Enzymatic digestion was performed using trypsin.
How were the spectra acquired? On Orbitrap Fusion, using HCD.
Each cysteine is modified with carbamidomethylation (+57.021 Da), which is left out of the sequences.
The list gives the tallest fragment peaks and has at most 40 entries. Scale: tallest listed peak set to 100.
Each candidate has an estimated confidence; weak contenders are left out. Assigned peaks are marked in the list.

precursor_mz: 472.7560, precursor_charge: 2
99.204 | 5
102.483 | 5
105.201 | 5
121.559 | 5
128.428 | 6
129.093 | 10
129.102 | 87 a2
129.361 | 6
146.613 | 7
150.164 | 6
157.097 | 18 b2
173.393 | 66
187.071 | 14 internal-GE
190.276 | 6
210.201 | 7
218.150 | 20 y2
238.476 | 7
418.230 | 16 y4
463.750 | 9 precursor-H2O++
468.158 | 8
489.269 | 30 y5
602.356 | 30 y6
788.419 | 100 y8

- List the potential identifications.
  GVGEIAAEAK
Assignment confidence: 99%
Runners-up: n/a